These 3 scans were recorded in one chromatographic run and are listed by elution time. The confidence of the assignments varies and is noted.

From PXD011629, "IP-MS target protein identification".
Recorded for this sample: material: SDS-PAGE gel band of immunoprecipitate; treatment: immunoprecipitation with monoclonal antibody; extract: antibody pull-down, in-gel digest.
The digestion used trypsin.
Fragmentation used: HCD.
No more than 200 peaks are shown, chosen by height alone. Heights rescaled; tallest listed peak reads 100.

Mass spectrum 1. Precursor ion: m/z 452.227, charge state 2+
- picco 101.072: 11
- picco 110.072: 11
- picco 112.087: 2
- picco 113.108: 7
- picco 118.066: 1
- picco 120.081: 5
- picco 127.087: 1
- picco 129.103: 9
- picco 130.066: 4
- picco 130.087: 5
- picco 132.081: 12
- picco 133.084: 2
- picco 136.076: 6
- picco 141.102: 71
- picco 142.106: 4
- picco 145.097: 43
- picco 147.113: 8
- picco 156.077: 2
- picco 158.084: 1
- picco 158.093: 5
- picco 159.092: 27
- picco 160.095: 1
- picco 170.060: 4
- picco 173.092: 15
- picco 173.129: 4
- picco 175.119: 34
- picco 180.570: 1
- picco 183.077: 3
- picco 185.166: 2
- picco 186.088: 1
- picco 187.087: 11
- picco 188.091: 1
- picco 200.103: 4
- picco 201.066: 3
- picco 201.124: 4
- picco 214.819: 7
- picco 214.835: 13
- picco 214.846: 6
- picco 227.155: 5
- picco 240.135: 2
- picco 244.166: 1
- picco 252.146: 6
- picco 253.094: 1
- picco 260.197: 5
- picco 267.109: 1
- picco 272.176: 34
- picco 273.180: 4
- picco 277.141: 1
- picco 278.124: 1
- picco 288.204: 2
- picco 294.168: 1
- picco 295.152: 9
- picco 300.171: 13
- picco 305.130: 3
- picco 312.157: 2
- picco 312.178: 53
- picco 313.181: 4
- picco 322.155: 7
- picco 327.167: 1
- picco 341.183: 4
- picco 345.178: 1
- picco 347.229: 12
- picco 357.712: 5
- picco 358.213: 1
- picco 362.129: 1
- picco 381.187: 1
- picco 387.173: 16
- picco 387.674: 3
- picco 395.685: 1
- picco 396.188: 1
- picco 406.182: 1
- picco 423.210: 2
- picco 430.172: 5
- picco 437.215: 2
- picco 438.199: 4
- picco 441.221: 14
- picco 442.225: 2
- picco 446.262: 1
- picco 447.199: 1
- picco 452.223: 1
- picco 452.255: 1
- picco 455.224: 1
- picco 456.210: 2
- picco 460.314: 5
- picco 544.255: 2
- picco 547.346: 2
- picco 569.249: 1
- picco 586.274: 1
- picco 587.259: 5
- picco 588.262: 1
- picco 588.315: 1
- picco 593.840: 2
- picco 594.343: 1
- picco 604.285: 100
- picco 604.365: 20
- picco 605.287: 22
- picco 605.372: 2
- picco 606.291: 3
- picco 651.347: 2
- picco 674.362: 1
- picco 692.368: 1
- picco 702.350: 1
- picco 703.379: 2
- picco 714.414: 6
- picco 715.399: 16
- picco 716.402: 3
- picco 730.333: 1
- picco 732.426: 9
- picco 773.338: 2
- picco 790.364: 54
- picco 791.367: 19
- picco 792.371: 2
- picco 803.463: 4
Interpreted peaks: no assignments
Candidate: unassigned

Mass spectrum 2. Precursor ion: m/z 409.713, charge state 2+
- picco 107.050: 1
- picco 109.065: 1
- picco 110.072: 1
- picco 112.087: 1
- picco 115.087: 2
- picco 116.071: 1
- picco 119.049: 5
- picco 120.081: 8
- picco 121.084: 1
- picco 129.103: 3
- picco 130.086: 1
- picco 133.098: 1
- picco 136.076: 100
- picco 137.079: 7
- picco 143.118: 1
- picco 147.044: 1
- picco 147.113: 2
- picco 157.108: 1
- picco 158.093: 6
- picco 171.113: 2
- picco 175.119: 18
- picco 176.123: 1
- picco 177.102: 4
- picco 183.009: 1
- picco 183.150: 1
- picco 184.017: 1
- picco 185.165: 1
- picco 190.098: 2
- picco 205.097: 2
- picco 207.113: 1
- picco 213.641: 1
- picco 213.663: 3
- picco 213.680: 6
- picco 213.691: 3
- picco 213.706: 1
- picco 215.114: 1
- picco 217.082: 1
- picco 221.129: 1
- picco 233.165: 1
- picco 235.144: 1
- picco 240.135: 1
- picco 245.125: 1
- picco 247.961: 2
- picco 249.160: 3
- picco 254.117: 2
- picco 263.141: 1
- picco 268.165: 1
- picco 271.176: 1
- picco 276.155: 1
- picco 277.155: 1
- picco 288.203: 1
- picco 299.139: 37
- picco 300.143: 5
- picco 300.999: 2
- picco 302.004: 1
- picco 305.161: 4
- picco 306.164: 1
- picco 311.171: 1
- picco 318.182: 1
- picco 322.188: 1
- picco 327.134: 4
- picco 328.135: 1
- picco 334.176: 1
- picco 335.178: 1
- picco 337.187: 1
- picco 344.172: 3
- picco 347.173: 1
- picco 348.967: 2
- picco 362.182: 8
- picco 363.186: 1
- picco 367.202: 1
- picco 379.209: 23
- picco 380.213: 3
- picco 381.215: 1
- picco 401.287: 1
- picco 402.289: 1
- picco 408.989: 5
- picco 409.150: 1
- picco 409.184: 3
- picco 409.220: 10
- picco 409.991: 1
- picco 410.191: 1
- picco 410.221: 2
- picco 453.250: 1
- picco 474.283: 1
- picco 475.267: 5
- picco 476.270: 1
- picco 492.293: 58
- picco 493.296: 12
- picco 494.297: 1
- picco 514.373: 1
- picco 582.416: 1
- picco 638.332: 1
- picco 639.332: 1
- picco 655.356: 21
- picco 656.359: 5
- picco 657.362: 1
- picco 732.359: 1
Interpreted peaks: no assignments
Candidate: none found

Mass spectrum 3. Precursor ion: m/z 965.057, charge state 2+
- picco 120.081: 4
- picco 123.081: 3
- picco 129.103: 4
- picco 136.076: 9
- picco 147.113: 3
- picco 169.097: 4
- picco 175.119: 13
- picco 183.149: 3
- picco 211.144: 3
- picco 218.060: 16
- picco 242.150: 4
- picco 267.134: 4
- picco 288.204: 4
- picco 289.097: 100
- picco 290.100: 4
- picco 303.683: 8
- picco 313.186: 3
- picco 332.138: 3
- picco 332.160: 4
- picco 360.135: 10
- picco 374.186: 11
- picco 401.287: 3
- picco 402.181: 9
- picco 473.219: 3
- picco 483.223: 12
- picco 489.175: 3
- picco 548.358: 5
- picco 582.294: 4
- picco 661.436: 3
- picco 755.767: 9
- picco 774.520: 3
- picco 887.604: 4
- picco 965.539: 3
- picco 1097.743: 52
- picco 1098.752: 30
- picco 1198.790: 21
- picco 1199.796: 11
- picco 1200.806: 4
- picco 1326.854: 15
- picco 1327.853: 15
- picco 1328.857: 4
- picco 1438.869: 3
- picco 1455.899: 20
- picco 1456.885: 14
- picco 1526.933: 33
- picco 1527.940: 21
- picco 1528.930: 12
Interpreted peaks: no assignments
Candidate: none found
Several fragments fit a peptide of similar m/z: C[Carbamidomethyl]GAIAEQTPILLLFLLR/2 at m/z 964.56, with 175.119 = y1, 218.060 = b2, 288.204 = y2, 289.097 = b3, 401.287 = y3, 402.181 = b4, 473.219 = b5, 548.358 = y4, 661.436 = y5, 774.520 = y6, 887.604 = y7, 1097.743 = y9, 1198.790 = y10, 1326.854 = y11, 1455.899 = y12, 1526.933 = y13